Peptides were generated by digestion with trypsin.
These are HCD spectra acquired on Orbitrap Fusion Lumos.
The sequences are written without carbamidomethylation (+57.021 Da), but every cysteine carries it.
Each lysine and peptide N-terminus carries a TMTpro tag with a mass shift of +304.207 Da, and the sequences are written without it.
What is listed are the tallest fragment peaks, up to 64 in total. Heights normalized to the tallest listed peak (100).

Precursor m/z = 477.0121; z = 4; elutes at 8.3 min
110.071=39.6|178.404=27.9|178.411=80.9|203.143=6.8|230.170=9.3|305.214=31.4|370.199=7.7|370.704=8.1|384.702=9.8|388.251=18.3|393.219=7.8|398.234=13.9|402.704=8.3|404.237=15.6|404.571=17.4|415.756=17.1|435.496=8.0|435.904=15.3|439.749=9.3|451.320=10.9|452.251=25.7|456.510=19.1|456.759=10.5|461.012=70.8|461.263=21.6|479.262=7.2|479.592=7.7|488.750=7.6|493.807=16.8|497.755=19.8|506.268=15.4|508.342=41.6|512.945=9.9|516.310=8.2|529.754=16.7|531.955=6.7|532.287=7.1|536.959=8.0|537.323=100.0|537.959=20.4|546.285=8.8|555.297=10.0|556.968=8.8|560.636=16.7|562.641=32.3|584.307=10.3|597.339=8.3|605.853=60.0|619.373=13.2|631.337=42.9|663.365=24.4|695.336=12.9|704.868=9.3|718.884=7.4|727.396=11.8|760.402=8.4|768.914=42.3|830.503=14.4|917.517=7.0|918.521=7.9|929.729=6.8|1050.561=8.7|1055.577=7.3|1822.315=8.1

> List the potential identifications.
M(ox)QDHSRPPQGK (99%)

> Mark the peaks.
y1 451.32, y2 508.34, y5 830.50, y5++ 415.76, y6++ 493.81, y7++ 537.32, y8++ 605.85, y8+++ 404.24, y9++ 663.37, y10++ 727.40, b1 452.25, b3 695.34, y3-NH3 619.37, y8-NH3++ 597.34, y10-NH3++ 718.88, b2-CH4SO 516.31, b3-CH4SO 631.34, b6-NH3++ 529.75, p-CH4SO++++ 461.01, immonium H 110.07, whole tag 305.21, y8+++ isotope 404.57, p-CH4SO++++ isotope 461.26

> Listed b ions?
b1 and b3.